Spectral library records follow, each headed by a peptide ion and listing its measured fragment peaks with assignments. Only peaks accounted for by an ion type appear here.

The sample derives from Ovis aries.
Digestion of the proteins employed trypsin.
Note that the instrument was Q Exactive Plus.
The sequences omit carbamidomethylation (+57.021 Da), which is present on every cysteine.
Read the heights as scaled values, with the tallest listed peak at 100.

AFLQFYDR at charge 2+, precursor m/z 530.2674
84.04 6 immonium Q-NH3
86.10 100 immonium L/I
88.04 4 immonium D
101.07 7 immonium Q
120.08 72 immonium F
136.08 11 immonium Y
158.09 4 y1-NH3
175.12 35 y1
191.12 49 a2
219.11 27 b2
242.15 9 int(LQ)
273.12 4 y2-NH3
290.14 6 y2
453.21 11 y3
583.25 4 y4-NH3
600.28 30 y4
710.32 6 y5-H2O
711.31 14 y5-NH3
728.33 26 y5
841.42 26 y6
Estimated confidence: near certain, 99%

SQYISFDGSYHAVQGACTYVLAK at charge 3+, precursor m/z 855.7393
185.13 5 int(LA)
185.17 6 int(VL-CO)
198.09 5 b2-H2O
199.07 10 b2-NH3
201.12 17 y2-NH3
213.16 7 int(VL)
216.10 100 b2
218.15 16 y2
249.16 15 int(YI-CO)
263.14 6 int(YV)
277.15 6 int(YI)
331.23 18 y3
362.14 7 b3-NH3
364.19 6 int(YIS)
379.16 38 b3
430.30 10 y4
593.37 5 y5
862.92 6 y16 2+
982.51 16 y9
1037.50 9 y19 2+
1093.52 9 y10-NH3
1110.56 9 y10
1209.61 15 y11
1280.67 14 y12
1417.71 6 y13
1580.79 5 y14
Estimated confidence: near certain, 99%

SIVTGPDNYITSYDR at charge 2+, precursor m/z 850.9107
136.08 45 immonium Y
158.09 9 y1-NH3
173.13 100 a2
175.12 50 y1
197.13 8 int(IT-H2O)
201.12 96 b2
213.09 17 int(PD)
215.14 10 int(IT)
249.16 14 int(YI-CO)
277.15 10 int(YI)
300.19 16 b3
327.13 14 int(PDN)
490.19 9 int(PDNY)
540.24 18 y4
622.28 8 y10 2+
622.79 10 y10 2+ isotope
623.28 11 y5-H2O
641.29 58 y5
754.37 60 y6
917.43 27 y7
1031.48 48 y8
1146.51 16 y9
1243.56 69 y10
1300.58 88 y11
1401.63 71 y12
1500.70 13 y13
1501.70 16 y13 isotope
Estimated confidence: near certain, 99%

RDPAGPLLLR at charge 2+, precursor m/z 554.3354
86.10 100 immonium L/I
112.09 8 immonium R-NH3
157.11 6 y1-H2O
158.09 7 y1-NH3
175.12 40 y1
226.12 9 int(PAG)
255.11 8 b2-NH3
272.13 39 b2
288.20 4 y2
497.25 7 b5
545.82 14 precursor-NH3 2+
668.45 5 y6
707.38 9 b7
792.47 5 a8
803.43 4 b8-NH3
820.47 9 b8
836.54 46 y8
905.56 7 a9
933.54 4 b9
951.55 4 y9
Estimated confidence: near certain, 99%

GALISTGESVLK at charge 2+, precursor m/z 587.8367
84.04 8 immonium E-H2O
84.08 17 immonium K-NH3
86.10 100 immonium L/I
101.07 7 a2
102.06 8 immonium E
129.07 4 b2
129.10 18 y1-H2O
130.09 10 y1-NH3
147.11 17 y1
242.15 26 b3
260.20 11 y2
375.15 3 int(STGE)
632.36 6 y6
733.41 8 y7
820.44 27 y8
933.52 6 y9
Estimated confidence: near certain, 99%